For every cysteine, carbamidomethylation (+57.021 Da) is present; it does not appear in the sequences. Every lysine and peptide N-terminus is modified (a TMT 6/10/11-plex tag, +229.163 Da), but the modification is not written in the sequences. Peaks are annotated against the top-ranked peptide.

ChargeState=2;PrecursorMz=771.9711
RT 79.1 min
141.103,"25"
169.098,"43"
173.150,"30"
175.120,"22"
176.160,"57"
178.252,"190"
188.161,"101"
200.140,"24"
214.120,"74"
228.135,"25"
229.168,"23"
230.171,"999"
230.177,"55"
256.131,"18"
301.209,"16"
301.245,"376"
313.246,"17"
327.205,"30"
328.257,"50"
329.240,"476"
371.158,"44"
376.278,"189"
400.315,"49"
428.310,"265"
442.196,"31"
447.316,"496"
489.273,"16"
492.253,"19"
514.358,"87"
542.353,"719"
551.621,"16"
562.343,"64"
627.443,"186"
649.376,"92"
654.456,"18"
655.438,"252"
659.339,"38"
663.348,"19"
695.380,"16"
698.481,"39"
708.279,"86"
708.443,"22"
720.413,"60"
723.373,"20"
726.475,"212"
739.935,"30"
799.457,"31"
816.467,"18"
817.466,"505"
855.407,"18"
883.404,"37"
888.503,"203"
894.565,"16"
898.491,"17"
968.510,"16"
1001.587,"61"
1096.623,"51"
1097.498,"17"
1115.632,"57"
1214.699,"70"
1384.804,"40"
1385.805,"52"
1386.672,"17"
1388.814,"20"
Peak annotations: 376.278 (y1) | 447.316 (y2) | 562.343 (y3) | 649.376 (y4) | 720.413 (y5) | 817.466 (y6) | 888.503 (y7) | 1001.587 (y8) | 1115.632 (y9) | 1214.699 (y10) | 329.240 (b1) | 428.310 (b2) | 542.353 (b3) | 655.438 (b4) | 726.475 (b5) | 894.565 (b7) | 1096.623 (b9) | 799.457 (y6-H2O) | 301.245 (a1) | 400.315 (a2) | 514.358 (a3) | 627.443 (a4) | 698.481 (a5) | 141.103 (int AP-CO) | 169.098 (int AP) | 200.140 (int NI-CO) | 214.120 (int VN) | 228.135 (int NI) | 256.131 (int PAS) | 327.205 (int VNI) | 371.158 (int PASD) | 442.196 (int PASDA) | 230.171 (cleaved tag)
Possible identities:
1) VVNIAPASDAK (0.99)
Error: +6.1 ppm
Protein match: Secretion protein HlyD family protein (Dhaf_2016, B8FRD8)
Protein positions: 479-489
Precursor neutral mass: 1541.928 Da

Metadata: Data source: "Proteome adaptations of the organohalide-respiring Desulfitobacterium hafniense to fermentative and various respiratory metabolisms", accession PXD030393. The sample was obtained from Desulfitobacterium hafniense DCB-2. Experimental condition: strain: DCB-2; material: cells; extract: OFF-Gel peptide fraction; fraction: 07. Enzymatic digestion was performed using trypsin. MS instrument: Orbitrap Fusion Lumos | fragmentation: HCD.